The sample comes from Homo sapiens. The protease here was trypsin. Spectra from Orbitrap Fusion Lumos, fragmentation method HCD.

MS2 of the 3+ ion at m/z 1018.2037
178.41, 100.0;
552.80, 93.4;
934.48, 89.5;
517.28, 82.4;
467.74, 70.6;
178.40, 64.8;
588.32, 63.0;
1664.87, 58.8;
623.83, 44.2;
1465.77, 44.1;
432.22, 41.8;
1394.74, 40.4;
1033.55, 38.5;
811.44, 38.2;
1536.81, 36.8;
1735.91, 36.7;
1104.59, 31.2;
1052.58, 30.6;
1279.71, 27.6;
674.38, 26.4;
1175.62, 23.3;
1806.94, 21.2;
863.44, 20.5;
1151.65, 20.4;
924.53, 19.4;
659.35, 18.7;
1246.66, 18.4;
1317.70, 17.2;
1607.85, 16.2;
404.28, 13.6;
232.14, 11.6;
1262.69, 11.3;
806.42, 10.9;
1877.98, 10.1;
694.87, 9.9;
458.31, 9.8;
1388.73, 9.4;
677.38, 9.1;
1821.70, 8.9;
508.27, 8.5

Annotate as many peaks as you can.
232.14	y2 +GR
458.31	y4 +LL
674.38	y6 +SE
811.44	y7 +H
924.53	y8 +L
1052.58	y9 +Q
1151.65	y10 +V
1279.71	y11 +Q
1394.74	y12 +D
1465.77	y13 +A
1536.81	y14 +A
1607.85	y15 +A
1664.87	y16 +G
1735.91	y17 +A
1806.94	y18 +A
1877.98	y19 +A
404.28	b1 +(tmtpro)-V
677.38	b4 +SGE
806.42	b5 +E
863.44	b6 +G
934.48	b7 +A
1033.55	b8 +V
1104.59	b9 +A
1175.62	b10 +A
1246.66	b11 +A
1317.70	b12 +A
1388.73	b13 +A
1262.69	y11-NH3

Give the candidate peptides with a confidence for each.
(tmtpro)-VSGEEGAVAAAAAGAAADQVQLHSELLGR (very high)

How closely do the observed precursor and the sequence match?
Error in ppm: -0.6 (calculated m/z 1018.2043).

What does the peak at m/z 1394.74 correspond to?
That peak, m/z 1394.74, is y12: the last 12 residues (DQVQLHSELLGR), charge 1+.